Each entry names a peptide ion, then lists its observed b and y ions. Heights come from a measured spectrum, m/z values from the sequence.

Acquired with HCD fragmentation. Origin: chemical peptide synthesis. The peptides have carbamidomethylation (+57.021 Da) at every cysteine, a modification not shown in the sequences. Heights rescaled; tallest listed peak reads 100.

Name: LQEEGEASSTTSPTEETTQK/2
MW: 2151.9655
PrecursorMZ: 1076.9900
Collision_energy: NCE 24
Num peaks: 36
147.113 9 y1
242.150 43 b2
275.171 10 y2
371.193 27 b3
376.219 16 y3
477.267 19 y4
500.235 22 b4
557.257 7 b5
606.309 19 y5
686.299 35 b6
735.352 9 y6
757.336 35 b7
827.376 8 y16²⁺
836.400 2 y7
844.368 25 b8
891.897 5 y17²⁺
931.400 13 b9
933.452 100 y8
956.419 31 y18²⁺
1020.484 64 y9
1032.448 9 b10
1121.532 43 y10
1133.496 14 b11
1220.528 17 b12
1222.580 38 y11
1309.612 56 y12
1396.644 73 y13
1418.628 3 b14
1467.681 52 y14
1547.671 2 b15
1596.724 8 y15
1653.745 28 y16
1676.713 5 b16
1777.761 3 b17
1782.788 10 y17
1911.830 8 y18

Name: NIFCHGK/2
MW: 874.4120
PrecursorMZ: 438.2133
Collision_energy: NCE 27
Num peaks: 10
147.113 2 y1
204.134 4 y2
228.134 16 b2
324.650 5 y5²⁺
341.193 14 y3
375.203 1 b3
381.192 9 y6²⁺
501.224 14 y4
648.292 100 y5
761.376 5 y6

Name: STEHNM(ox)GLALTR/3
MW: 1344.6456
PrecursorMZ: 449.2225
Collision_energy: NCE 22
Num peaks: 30
175.119 2 y1
189.087 7 b2
195.129 2 y3²⁺
230.648 4 y4²⁺
276.167 10 y2
285.119 1 b5²⁺
287.190 2 y5²⁺
315.700 1 y6²⁺
318.130 1 b3
358.637 5 b6²⁺
387.148 17 b7²⁺
389.251 27 y3
443.690 13 b8²⁺
446.239 1 y8²⁺
455.188 1 b4
460.288 100 y4
479.208 4 b9²⁺
514.769 4 y9²⁺
535.750 1 b10²⁺
569.231 1 b5
573.372 7 y5
579.290 21 y10²⁺
629.814 8 y11²⁺
630.393 8 y6
716.267 2 b6
773.288 19 b7
777.429 1 y7
886.372 4 b8
891.472 1 y8
957.409 2 b9

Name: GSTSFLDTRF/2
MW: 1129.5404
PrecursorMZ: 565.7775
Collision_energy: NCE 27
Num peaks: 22
145.061 7 b2
166.086 5 y1
246.108 2 b3
322.187 5 y2
326.177 1 y5²⁺
333.140 5 b4
399.711 8 y6²⁺
423.235 68 y3
443.227 3 y7²⁺
480.209 4 b5
483.238 1 b9²⁺
493.751 5 y8²⁺
537.267 1 y9²⁺
538.262 67 y4
593.293 1 b6
651.346 100 y5
708.320 1 b7
798.414 73 y6
809.368 1 b8
885.446 60 y7
965.469 3 b9
986.494 10 y8

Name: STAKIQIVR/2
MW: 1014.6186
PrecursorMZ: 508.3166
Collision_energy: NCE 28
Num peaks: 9
175.119 100 y1
189.087 8 b2
378.758 27 y6²⁺
414.277 41 y7²⁺
464.801 20 y8²⁺
515.330 47 y4
628.414 78 y5
756.509 32 y6
827.546 25 y7

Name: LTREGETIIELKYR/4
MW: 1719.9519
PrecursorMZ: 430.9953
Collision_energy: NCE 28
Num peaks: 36
175.119 4 y1
186.124 1 b3²⁺
215.139 7 b2
233.642 1 y3²⁺
250.645 1 b4²⁺
274.501 1 y6³⁺
279.156 1 b5²⁺
290.184 13 y4²⁺
312.196 1 y7³⁺
338.182 10 y2
343.677 2 b6²⁺
345.878 1 y8³⁺
354.706 5 y5²⁺
371.240 1 b3
394.201 4 b7²⁺
411.248 30 y6²⁺
450.743 2 b8²⁺
466.277 15 y3
467.790 9 y7²⁺
500.283 1 b4
502.947 13 y12³⁺
516.287 1 b13³⁺
518.313 11 y8²⁺
536.630 100 y13³⁺
557.304 3 b5
579.361 19 y4
582.835 1 y9²⁺
611.346 1 y10²⁺
686.347 8 b6
708.404 28 y5
787.394 18 b7
821.488 19 y6
900.479 5 b8
934.572 1 y7
1013.563 1 b9
1142.605 1 b10

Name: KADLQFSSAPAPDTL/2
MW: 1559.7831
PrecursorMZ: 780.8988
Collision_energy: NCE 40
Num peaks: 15
132.102 19 y1
200.139 7 b2
233.150 79 y2
315.166 21 b3
348.177 9 y3
445.229 100 y4
516.266 10 y5
556.309 18 b5
613.319 11 y6
703.377 13 b6
790.409 6 b7
877.441 7 b8
948.479 23 b9
1045.531 3 b10
1116.568 9 b11

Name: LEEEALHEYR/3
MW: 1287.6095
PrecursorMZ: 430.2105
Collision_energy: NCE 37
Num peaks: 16
175.119 37 y1
243.134 12 b2
302.646 75 y4²⁺
338.182 81 y2
359.188 12 y5²⁺
372.177 1 b3
394.706 9 y6²⁺
459.227 2 y7²⁺
467.225 61 y3
523.749 1 y8²⁺
588.270 4 y9²⁺
604.284 100 y4
717.368 37 y5
788.405 35 y6
917.448 20 y7
1046.490 3 y8

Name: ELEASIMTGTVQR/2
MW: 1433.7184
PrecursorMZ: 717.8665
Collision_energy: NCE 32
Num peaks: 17
175.119 13 y1
243.134 23 b2
303.178 5 y2
372.177 13 b3
402.246 4 y3
443.214 4 b4
503.294 5 y4
530.246 8 b5
560.315 29 y5
661.363 45 y6
774.370 26 b7
792.403 100 y7
875.418 12 b8
905.487 37 y8
992.519 57 y9
1063.556 39 y10
1192.599 24 y11

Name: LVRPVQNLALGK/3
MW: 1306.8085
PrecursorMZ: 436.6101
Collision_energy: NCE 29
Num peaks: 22
147.113 50 y1
204.134 85 y2
213.160 28 b2
251.173 3 y5²⁺
283.195 3 b5²⁺
317.218 60 y3
347.224 27 b6²⁺
369.261 19 b3
388.255 100 y4
404.245 23 b7²⁺
460.787 11 b8²⁺
466.314 4 b4
501.340 36 y5
548.335 82 y10²⁺
565.382 83 b5
581.359 4 b11²⁺
597.870 67 y11²⁺
615.382 63 y6
693.441 53 b6
743.441 10 y7
807.484 62 b7
991.605 8 b9

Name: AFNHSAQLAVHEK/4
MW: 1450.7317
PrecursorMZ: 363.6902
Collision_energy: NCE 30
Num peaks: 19
147.113 11 y1
207.111 10 y3²⁺
219.113 8 b2
256.645 9 y4²⁺
276.155 28 y2
292.164 6 y5²⁺
348.706 5 y6²⁺
378.675 2 b7²⁺
413.214 100 y3
512.283 64 y4
557.247 17 b5
560.299 6 y10²⁺
583.320 90 y5
628.284 3 b6
696.404 31 y6
756.342 7 b7
824.462 2 y7
869.426 2 b8
982.532 1 y9